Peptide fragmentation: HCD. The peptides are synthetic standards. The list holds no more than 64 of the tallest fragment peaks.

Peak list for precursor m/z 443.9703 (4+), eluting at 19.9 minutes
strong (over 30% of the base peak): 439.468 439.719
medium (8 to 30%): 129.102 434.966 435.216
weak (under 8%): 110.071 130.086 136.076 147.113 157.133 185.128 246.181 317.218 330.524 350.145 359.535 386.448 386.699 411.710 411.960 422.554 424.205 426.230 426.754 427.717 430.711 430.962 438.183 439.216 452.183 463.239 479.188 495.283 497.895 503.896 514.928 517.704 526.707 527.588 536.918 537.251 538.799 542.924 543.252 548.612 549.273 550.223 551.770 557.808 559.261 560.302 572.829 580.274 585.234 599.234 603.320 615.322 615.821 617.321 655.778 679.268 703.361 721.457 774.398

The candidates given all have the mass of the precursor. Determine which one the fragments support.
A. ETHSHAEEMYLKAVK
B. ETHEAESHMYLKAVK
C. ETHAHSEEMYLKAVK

B = ETHEAESHMYLKAVK. Compare the matched b and y ions: 10 for A, 16 for B and 10 for C.

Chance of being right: 99%
Interpreted peaks: p-18(4+) = 439.468, p-17(4+) = 439.719, y1-18 = 129.102, y9(3+) = 359.535, y13(3+) = 514.928, b10-18(2+) = 599.234, y3 = 317.218, y9(2+) = 538.799, y1 = 147.113, b8-18(2+) = 452.183, y13(4+) = 386.448, y12(2+) = 703.361, y8(2+) = 495.283, b9-18(2+) = 517.704, y13(4+) 13C = 386.699, b5-18 = 550.223, b6-18 = 679.268, y14(3+) = 548.612, H immonium = 110.071, b4-18 = 479.188, y1-17 = 130.086, b14(3+) = 542.924, Y immonium = 136.076, y14(4+) = 411.710, b11-18(2+) = 655.778, y7(2+) = 426.754, b3-18 = 350.145, y11(3+) = 426.230, y2 = 246.181, y8(3+) = 330.524, y14(4+) 13C = 411.960, y6 = 721.457, b9(2+) = 526.707, y10(2+) = 603.320